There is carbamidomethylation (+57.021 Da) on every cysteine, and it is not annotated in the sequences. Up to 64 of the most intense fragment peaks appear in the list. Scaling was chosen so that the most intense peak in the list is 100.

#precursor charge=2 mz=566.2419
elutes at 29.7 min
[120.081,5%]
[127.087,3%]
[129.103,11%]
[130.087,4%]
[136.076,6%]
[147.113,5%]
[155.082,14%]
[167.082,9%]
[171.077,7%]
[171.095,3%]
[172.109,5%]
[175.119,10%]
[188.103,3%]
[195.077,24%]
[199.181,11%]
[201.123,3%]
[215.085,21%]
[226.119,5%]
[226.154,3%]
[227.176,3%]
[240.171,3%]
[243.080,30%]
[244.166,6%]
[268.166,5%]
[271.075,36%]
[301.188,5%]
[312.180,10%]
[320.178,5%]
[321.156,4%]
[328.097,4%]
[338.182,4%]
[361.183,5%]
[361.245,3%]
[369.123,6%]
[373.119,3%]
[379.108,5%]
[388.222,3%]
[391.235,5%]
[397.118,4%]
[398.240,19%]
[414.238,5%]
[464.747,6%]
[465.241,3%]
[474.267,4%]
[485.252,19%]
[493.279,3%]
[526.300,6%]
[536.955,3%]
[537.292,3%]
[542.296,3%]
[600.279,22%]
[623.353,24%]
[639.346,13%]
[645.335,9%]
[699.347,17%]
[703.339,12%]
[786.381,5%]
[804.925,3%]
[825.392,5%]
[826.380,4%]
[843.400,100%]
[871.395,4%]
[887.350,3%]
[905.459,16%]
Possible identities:
#1 [Acetyl]-MDGSVDFYR	0.99
Calculated mass: 1130.4703 Da; Precursor error: -0.9 ppm; Organism: Homo sapiens; Residues the ladder does not order: M1-D2
Fragment ions: 175.119 y1 +R, 338.182 y2 +Y, 485.252 y3 +F, 600.279 y4 +D, 699.347 y5 +V, 786.381 y6 +S, 843.400 y7 +G, 321.156 y2-NH3, 825.392 y7-H2O, 826.380 y7-NH3, 271.075 b2-H2O, 328.097 b3-H2O, 120.081 imm F, 136.076 imm Y

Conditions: Organism: Homo sapiens. Enzymatic digestion was performed using trypsin. For these spectra the fragmentation method was HCD.